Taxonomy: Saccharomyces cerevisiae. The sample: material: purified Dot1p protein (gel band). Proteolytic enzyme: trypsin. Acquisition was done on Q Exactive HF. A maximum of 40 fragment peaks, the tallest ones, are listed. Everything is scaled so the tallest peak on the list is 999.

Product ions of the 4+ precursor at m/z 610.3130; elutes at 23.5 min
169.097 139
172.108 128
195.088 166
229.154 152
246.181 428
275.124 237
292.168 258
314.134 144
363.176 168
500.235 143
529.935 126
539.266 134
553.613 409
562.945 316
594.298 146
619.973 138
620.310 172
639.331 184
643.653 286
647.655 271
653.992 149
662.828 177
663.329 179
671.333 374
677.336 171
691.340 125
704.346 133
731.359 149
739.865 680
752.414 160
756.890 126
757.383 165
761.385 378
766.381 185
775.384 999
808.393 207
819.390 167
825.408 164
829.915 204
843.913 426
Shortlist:
- APGHHHTLVREENAHLETYKV [99%]
Modified residues: none | Molecular formula: C107H164N34O32 | Error: -0.9 ppm | Cleavages seen: 10 of 20 | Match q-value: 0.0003 | Taxon: Saccharomyces cerevisiae | Order not shown by the fragments: A1-P2, G3-H4, H6-N13, K20-V21
Explained peaks: 246.181 is y2; 639.331 is y5; 752.414 is y6; 757.383 is y19 3+; 169.097 is b2; 363.176 is b4; 500.235 is b5; 739.865 is b13 2+; 775.384 is b14 2+; 843.913 is b15 2+; 562.945 is b15 3+; 643.653 is b17 3+; 677.336 is b18 3+; 229.154 is y2-NH3; 766.381 is b14-H2O 2+; 195.088 is int. GH; 275.124 is int. HH; 292.168 is int. YK